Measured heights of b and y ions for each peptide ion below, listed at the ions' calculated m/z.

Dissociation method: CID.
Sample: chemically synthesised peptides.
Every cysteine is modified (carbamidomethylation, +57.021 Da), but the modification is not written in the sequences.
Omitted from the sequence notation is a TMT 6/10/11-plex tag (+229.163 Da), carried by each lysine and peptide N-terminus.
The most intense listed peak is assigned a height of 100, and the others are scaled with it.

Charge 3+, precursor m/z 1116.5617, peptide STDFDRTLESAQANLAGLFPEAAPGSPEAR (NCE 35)
418.250 1 b2+
472.251 2 y4+
476.240 1 b6++
533.277 13 b3+
541.267 3 y11++
559.283 2 y5+
583.306 1 b8++
614.801 3 y12++
616.305 3 y6+
647.827 7 b9++
671.344 1 y13++
680.345 1 b4+
691.344 1 b10++
699.854 2 y14++
713.358 38 y7+
726.862 2 b11++
735.373 3 y15++
784.395 8 y8+
790.891 7 b12++
791.915 5 y16++
795.372 18 b5+
826.410 6 b13++
848.936 2 y17++
855.432 16 y9+
883.431 37 b14++
884.455 2 y18++
939.973 43 b15++
951.473 5 b6+
975.492 52 b16++
984.003 2 y20++
984.474 5 y10+
1004.003 39 b17++
1027.519 7 y21++
1052.521 19 b7+
1060.545 87 b18++
1081.527 100 y11+
1092.040 6 y22++
1134.079 63 b19++
1148.582 1 y23++
1165.605 2 b8+
1182.605 3 b20++
1228.596 37 y12+
1247.127 10 b21++
1277.156 32 y25++
1282.645 17 b22++
1294.648 7 b9+
1318.164 26 b23++
1334.670 1 y26++
1341.680 8 y13+
1366.690 2 b24++
1381.680 3 b10+
1395.201 1 b25++
1398.701 27 y14+
1408.204 29 y27++
1438.717 7 b26++
1452.717 5 b11+
1469.738 19 y15+
1487.243 2 b27++
1516.241 3 y29++
1551.765 10 b28++
1580.775 4 b12+
1582.822 5 y16+
1587.283 9 b29++
1651.812 2 b13+
1696.865 4 y17+
1765.855 3 b14+
1767.902 3 y18+
1878.939 3 b15+
1895.961 1 y19+
1949.977 2 b16+

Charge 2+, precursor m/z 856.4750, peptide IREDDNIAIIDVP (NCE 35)
578.812 5 b8++
635.354 12 b9++
685.352 1 y12++
691.896 7 b10++
740.455 2 y7+
743.425 2 b4+
749.409 100 b11++
798.943 82 b12++
1156.616 2 b8+
1269.700 3 b9+

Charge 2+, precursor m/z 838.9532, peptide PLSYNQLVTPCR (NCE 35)
327.223 1 b1+
432.202 36 y3+
440.307 32 b2+
527.339 29 b3+
533.250 49 y4+
632.318 21 y5+
690.402 21 b4+
745.403 20 y6+
804.445 26 b5+
873.461 19 y7+
932.504 48 b6+
987.504 43 y8+
1045.588 61 b7+
1144.656 100 b8+
1150.567 44 y9+
1237.599 69 y10+
1245.704 75 b9+
1350.683 18 y11+
1502.787 11 b11+

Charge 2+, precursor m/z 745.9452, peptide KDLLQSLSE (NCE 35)
235.092 2 y2+
464.815 21 b4++
528.845 73 b5++
563.267 71 y5+
572.361 100 b6++
587.428 5 b1+
628.903 74 b7++
672.419 45 b8++
702.455 29 b2+
789.435 3 y7+
815.539 8 b3+
928.623 17 b4+
1056.682 12 b5+
1143.714 3 b6+
1256.798 1 b7+